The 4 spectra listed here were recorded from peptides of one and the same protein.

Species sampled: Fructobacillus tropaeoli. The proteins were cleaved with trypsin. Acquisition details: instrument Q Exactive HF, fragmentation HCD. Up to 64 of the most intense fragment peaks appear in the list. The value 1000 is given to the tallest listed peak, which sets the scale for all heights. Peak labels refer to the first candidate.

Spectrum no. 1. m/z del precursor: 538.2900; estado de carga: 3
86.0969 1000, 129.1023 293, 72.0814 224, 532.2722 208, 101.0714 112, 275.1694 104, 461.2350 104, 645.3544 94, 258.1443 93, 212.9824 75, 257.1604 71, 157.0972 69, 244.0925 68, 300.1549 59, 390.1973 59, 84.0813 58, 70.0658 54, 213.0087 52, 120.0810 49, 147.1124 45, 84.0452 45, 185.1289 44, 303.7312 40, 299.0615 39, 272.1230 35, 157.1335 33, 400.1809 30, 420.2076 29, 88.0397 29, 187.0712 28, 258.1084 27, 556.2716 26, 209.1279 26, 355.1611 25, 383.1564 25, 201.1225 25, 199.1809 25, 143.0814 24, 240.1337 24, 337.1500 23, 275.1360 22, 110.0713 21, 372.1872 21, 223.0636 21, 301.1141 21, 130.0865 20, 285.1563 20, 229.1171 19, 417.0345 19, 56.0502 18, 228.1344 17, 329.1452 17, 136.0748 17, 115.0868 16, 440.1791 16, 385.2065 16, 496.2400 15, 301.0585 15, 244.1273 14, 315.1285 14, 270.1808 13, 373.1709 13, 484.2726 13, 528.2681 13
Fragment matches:
m/z 147.1124: y1
m/z 275.1694: y2
m/z 390.1973: y3
m/z 461.2350: y4
m/z 532.2722: y5
m/z 645.3544: y6
m/z 157.0972: b2
m/z 285.1563: b3
m/z 400.1809: b4
m/z 556.2716: b6
m/z 130.0865: y1-NH3
m/z 258.1443: y2-NH3
m/z 372.1872: y3-H2O
m/z 373.1709: y3-NH3
m/z 383.1564: b4-NH3
m/z 440.1791: b5-NH3
m/z 129.1023: a2
m/z 257.1604: a3
m/z 115.0868: int. AA-CO
m/z 143.0814: int. AA
m/z 157.1335: int. LA-CO
m/z 185.1289: int. LA
m/z 187.0712: int. AD
m/z 201.1225: int. DL-CO
m/z 228.1344: int. VQ
m/z 229.1171: int. DL
m/z 244.0925: int. QD
m/z 258.1084: int. AAD
m/z 270.1808: int. GVL
m/z 272.1230: int. DGV
m/z 300.1549: int. LAD
m/z 301.1141: int. QDG
m/z 315.1285: int. ADQ
m/z 385.2065: int. DGVL
m/z 72.0814: imm V
m/z 84.0452: imm Q-NH3
m/z 84.0813: imm K-NH3
m/z 86.0969: imm L/I
m/z 88.0397: imm D
m/z 101.0714: imm Q
Shortlist:
  GVQDGVLADLLAADQK (0.99)

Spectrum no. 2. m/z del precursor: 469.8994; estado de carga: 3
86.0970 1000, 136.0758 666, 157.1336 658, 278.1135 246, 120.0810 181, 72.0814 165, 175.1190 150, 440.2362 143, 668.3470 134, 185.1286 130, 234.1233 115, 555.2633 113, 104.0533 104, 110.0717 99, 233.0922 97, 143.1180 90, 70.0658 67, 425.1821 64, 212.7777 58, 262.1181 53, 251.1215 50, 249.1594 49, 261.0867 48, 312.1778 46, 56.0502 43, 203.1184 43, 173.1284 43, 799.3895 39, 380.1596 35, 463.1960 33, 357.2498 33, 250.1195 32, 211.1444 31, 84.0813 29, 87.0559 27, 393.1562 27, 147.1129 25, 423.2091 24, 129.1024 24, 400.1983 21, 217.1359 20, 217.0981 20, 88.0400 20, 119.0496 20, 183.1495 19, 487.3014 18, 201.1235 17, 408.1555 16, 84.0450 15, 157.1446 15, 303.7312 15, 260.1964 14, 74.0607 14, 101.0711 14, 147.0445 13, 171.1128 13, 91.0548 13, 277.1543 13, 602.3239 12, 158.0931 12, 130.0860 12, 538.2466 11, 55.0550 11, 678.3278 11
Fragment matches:
m/z 175.1190: y1
m/z 312.1778: y2
m/z 440.2362: y3
m/z 555.2633: y4
m/z 668.3470: y5
m/z 799.3895: y6
m/z 400.1983: y6²⁺
m/z 185.1286: b2
m/z 158.0931: y1-NH3
m/z 423.2091: y3-NH3
m/z 157.1336: a2
m/z 234.1233: int. NF-CO
m/z 249.1594: int. LY-CO
m/z 250.1195: int. YN-CO
m/z 262.1181: int. NF
m/z 277.1543: int. LY
m/z 278.1135: int. YN
m/z 393.1562: int. NFM
m/z 425.1821: int. YNF
m/z 84.0450: imm Q-NH3
m/z 86.0970: imm L/I
m/z 87.0559: imm N
m/z 88.0400: imm D
m/z 101.0711: imm Q
m/z 104.0533: imm M
m/z 110.0717: imm H
m/z 120.0810: imm F
m/z 136.0758: imm Y
Shortlist:
  ALYNFMLDQHR (0.99)

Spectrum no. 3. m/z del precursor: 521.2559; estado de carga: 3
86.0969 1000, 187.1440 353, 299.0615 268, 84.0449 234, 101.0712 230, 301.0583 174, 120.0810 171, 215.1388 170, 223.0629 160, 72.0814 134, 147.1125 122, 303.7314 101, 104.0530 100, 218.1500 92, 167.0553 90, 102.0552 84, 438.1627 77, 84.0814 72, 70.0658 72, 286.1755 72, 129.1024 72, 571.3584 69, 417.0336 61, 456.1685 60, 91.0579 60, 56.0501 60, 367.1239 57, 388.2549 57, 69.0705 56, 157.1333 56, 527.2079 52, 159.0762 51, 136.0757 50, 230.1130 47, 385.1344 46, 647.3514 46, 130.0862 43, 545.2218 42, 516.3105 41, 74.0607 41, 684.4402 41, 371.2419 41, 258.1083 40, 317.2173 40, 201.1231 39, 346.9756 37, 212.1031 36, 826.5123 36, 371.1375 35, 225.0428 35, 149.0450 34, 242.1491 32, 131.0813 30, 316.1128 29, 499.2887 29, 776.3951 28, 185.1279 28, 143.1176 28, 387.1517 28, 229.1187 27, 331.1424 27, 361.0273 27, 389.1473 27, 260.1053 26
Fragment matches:
m/z 147.1125: y1
m/z 74.0607: y1²⁺
m/z 218.1500: y2
m/z 317.2173: y3
m/z 388.2549: y4
m/z 516.3105: y5
m/z 647.3514: y6
m/z 776.3951: y7
m/z 316.1128: b3
m/z 545.2218: b6
m/z 129.1024: y1-H2O
m/z 130.0862: y1-NH3
m/z 201.1231: y2-NH3
m/z 499.2887: y5-NH3
m/z 385.1344: b4-H2O
m/z 456.1685: b5-H2O
m/z 527.2079: b6-H2O
m/z 102.0552: a1
m/z 212.1031: int. ASA-H2O
m/z 230.1130: int. ASA
m/z 242.1491: int. AVA
m/z 331.1424: int. MQA
m/z 371.1375: int. QEM-H2O
m/z 389.1473: int. QEM
m/z 72.0814: imm V
m/z 84.0449: imm E-H2O
m/z 84.0814: imm K-NH3
m/z 86.0969: imm L/I
m/z 101.0712: imm Q
m/z 104.0530: imm M
Shortlist:
  EDASAAIQEMQAVAK (0.99)
Likely also present: TLAALTVPVR, charge 2, m/z 520.83; its peaks: b2 215.1388, b3 286.1755, y3 371.2419, y5 571.3584, y6 684.4402, y8 826.5123

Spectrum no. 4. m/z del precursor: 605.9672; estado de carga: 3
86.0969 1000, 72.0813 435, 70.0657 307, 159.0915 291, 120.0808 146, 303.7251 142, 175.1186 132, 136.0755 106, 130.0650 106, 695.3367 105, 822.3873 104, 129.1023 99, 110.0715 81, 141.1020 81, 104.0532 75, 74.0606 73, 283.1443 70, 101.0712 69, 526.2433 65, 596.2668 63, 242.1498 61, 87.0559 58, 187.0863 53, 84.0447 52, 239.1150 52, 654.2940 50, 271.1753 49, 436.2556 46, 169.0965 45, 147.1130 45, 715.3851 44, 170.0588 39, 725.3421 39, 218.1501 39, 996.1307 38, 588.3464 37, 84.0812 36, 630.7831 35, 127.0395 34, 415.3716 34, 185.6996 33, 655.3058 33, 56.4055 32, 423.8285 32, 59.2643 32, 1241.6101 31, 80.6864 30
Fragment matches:
m/z 175.1186: y1
m/z 526.2433: y4
m/z 654.2940: y5
m/z 725.3421: y6
m/z 822.3873: y7
m/z 239.1150: b2
m/z 596.2668: b5
m/z 695.3367: b6
m/z 74.0606: a1
m/z 141.1020: int. PA-CO
m/z 169.0965: int. PA
m/z 70.0657: imm P
m/z 72.0813: imm V
m/z 84.0447: imm E-H2O
m/z 86.0969: imm L/I
m/z 101.0712: imm Q
m/z 104.0532: imm M
m/z 110.0715: imm H
m/z 136.0755: imm Y
m/z 159.0915: imm W
Shortlist:
  THDLEVWLPAQGMYR (0.99)

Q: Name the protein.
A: Serine--tRNA ligase (serS, A0A3F3H1T6).

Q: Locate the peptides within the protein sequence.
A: GVQDGVLADLLAADQK (22-37), EDASAAIQEMQAVAK (67-81), ALYNFMLDQHR (185-195), THDLEVWLPAQGMYR (342-356).

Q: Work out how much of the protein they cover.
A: Residue count: 57 covered of 436 total (13%).